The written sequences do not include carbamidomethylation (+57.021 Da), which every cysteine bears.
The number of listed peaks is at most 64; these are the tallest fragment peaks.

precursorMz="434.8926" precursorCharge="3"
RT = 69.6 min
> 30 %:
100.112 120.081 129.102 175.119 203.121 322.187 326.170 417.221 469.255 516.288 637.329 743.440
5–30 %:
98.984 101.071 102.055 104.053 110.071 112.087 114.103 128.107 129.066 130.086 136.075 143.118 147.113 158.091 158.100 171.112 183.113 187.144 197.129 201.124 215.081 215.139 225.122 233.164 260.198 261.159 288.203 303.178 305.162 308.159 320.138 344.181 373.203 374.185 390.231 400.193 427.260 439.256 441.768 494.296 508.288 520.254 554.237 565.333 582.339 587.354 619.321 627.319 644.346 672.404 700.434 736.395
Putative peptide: (ac)-LSTLSDQVNQR (prob. 0.85); or something else (prob. 0.15)
Elemental formula: C53H91N17O21
Mass error: -1.2 ppm
Cleavages seen: 6 of 10
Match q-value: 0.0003
Protein: Unconventional myosin-XVIIIa (Myo18a, Q9JMH9)
Organism: Mus musculus
Precursor neutral mass: 1301.656 Da
Labelled peaks:
| m/z | ion |
|---|---|
| 101.071 | imm(Q) |
| 112.087 | imm(R-NH3) |
| 128.107 | a1 |
| 158.091 | y1-NH3 |
| 175.119 | y1 |
| 215.139 | a2 |
| 225.122 | b2-H2O |
| 303.178 | y2 |
| 326.170 | b3-H2O |
| 344.181 | b3 |
| 400.193 | y3-NH3 |
| 417.221 | y3 |
| 439.256 | b4-H2O |
| 516.288 | y4 |
| 627.319 | y5-NH3 |
| 644.346 | y5 |

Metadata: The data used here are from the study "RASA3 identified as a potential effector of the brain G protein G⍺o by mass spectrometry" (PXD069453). organism=Mus musculus. Proteins were proteolysed with trypsin. The instrument used was Q Exactive Plus.